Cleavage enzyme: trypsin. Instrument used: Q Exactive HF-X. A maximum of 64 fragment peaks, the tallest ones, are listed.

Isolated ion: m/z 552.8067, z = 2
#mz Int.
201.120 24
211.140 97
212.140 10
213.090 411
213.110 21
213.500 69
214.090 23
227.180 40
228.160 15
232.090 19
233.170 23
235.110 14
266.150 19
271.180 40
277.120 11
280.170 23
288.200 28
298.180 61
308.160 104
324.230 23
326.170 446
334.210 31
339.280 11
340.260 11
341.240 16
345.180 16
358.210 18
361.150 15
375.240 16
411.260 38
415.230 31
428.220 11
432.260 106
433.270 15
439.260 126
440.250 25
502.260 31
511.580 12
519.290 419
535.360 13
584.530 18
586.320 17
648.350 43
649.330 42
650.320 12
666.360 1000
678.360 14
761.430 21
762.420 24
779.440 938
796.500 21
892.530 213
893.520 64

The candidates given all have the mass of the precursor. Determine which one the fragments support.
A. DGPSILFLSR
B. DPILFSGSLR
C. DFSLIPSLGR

B = DPILFSGSLR. A count of matched b and y ions gives 1 for A, 11 for B and 1 for C.

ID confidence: almost certain
Fragment matches: {"666.36": "y6", "779.44": "y7", "326.17": "b3", "519.29": "y5", "213.09": "b2", "892.53": "y8", "439.26": "b4", "432.26": "y4", "308.16": "b3-H2O", "298.18": "a3", "648.35": "y6-H2O", "649.33": "y6-NH3", "271.18": "y2-NH3", "411.26": "a4", "415.23": "y4-NH3", "502.26": "y5-NH3", "288.20": "y2", "762.42": "y7-NH3", "324.23": "int. PIL", "761.43": "y7-H2O", "358.21": "y3-NH3", "586.32": "b5", "375.24": "y3", "345.18": "int. SGSL", "235.11": "int. FS"}